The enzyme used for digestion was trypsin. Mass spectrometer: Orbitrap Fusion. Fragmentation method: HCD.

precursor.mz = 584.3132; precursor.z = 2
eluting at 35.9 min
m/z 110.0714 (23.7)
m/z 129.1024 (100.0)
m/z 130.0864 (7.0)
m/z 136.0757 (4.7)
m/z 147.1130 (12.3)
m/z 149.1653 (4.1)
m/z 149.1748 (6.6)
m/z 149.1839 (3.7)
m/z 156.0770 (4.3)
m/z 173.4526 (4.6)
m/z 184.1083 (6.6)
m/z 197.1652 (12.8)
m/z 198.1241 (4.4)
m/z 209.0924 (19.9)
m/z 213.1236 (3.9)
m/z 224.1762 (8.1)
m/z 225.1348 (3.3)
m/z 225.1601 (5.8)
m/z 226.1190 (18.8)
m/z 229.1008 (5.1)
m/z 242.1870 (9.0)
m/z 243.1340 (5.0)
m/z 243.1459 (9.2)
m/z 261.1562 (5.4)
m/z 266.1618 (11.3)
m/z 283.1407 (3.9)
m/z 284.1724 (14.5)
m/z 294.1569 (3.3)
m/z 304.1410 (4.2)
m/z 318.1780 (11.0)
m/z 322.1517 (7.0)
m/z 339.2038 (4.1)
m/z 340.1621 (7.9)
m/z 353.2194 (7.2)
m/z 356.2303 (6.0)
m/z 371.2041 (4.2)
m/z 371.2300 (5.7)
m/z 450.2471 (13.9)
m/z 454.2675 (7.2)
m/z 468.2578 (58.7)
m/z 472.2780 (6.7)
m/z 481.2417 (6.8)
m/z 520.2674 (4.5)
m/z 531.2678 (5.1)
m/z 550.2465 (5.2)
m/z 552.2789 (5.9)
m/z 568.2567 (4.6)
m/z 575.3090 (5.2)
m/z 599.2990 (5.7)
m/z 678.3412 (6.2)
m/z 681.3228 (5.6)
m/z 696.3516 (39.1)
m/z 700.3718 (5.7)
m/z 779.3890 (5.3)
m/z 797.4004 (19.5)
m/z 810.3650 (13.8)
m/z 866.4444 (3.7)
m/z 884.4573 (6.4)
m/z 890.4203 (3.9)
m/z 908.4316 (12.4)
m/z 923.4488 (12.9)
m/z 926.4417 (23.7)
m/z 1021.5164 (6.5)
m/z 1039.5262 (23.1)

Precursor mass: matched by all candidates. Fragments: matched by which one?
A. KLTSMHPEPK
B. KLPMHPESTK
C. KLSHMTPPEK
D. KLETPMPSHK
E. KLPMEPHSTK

Choice D (KLETPMPSHK).

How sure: 99%
Peak identities: {"Imm-H": 110.07, "y1-H2O": 129.10, "y1-NH3": 130.09, "y1": 147.11, "b2-H2O": 224.18, "b2-NH3": 225.16, "internal PM": 229.10, "b2": 242.19, "internal LE": 243.13, "y2-H2O": 266.16, "y2": 284.17, "internal PSH-H2O": 304.14, "internal PSH": 322.15, "y6-NH3²⁺": 340.16, "b3-H2O": 353.22, "y3": 371.20, "b3": 371.23, "y4-H2O": 450.25, "b4-H2O": 454.27, "y4": 468.26, "b4": 472.28, "y9²⁺": 520.27, "internal PMPSH": 550.25, "prec-H2O²⁺": 575.31, "y5": 599.30, "y6-H2O": 678.34, "y6": 696.35, "b6": 700.37, "y7-H2O": 779.39, "y7": 797.40, "b8-H2O": 866.44, "b8": 884.46, "y8-H2O": 908.43, "y8": 926.44, "b9": 1021.52, "y9": 1039.53}
Likely also present: NKIEEAYGNK/2 at m/z 583.30, with b2 243.15, y2 261.16, y3 318.18, b3 356.23, y4 481.24, y5 552.28, y6 681.32, y7 810.37, y8 923.45